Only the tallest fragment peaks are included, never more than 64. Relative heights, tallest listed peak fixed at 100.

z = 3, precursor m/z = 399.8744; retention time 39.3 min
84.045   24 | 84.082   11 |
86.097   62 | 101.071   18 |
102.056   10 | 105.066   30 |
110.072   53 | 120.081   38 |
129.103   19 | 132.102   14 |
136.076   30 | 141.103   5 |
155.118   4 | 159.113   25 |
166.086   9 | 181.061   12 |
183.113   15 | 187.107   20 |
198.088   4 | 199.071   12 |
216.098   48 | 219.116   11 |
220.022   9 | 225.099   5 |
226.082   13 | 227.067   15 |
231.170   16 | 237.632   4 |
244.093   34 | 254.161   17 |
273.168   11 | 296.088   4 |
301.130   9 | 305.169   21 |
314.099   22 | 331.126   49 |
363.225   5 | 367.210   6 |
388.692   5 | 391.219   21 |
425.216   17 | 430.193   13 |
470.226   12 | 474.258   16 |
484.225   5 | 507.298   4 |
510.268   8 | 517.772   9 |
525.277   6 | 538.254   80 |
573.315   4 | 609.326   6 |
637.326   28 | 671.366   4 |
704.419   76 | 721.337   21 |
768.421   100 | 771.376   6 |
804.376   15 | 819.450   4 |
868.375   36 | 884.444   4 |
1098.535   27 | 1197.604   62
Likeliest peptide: SQDPRHM(ox)VLV [likely, 75%]; VSQDPRHM(ox)VL [unlikely, 5%]
The evidence is split between these peptides.
Annotated peaks (top candidate):
84.045   24 "immonium Q-NH3" | 84.082   11 "unassigned" |
86.097   62 "immonium L/I" | 101.071   18 "immonium Q" |
102.056   10 "unassigned" | 105.066   30 "unassigned" |
110.072   53 "immonium H" | 120.081   38 "unassigned" |
129.103   19 "unassigned" | 132.102   14 "unassigned" |
136.076   30 "unassigned" | 141.103   5 "unassigned" |
155.118   4 "unassigned" | 159.113   25 "unassigned" |
166.086   9 "unassigned" | 181.061   12 "unassigned" |
183.113   15 "unassigned" | 187.107   20 "unassigned" |
198.088   4 "b2-H2O" | 199.071   12 "b2-NH3" |
216.098   48 "b2" | 219.116   11 "unassigned" |
220.022   9 "unassigned" | 225.099   5 "unassigned" |
226.082   13 "unassigned" | 227.067   15 "unassigned" |
231.170   16 "y2" | 237.632   4 "unassigned" |
244.093   34 "unassigned" | 254.161   17 "unassigned" |
273.168   11 "unassigned" | 296.088   4 "unassigned" |
301.130   9 "unassigned" | 305.169   21 "unassigned" |
314.099   22 "b3-NH3" | 331.126   49 "b3" |
363.225   5 "unassigned" | 367.210   6 "unassigned" |
388.692   5 "unassigned" | 391.219   21 "internal PRH" |
425.216   17 "unassigned" | 430.193   13 "unassigned" |
470.226   12 "unassigned" | 474.258   16 "unassigned" |
484.225   5 "b8++" | 507.298   4 "unassigned" |
510.268   8 "unassigned" | 517.772   9 "unassigned" |
525.277   6 "unassigned" | 538.254   80 "internal PRHM(ox)" |
573.315   4 "unassigned" | 609.326   6 "unassigned" |
637.326   28 "internal PRHM(ox)V" | 671.366   4 "unassigned" |
704.419   76 "unassigned" | 721.337   21 "b6" |
768.421   100 "unassigned" | 771.376   6 "unassigned" |
804.376   15 "b7-CH4SO" | 819.450   4 "unassigned" |
868.375   36 "b7" | 884.444   4 "unassigned" |
1098.535   27 "unassigned" | 1197.604   62 "precursor"

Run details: The sample was taken from Homo sapiens. Recorded for this sample: extract: MHC class I immunoprecipitated peptides. These peptides were analyzed without prior protease digestion. Acquisition instrument: orbitrap.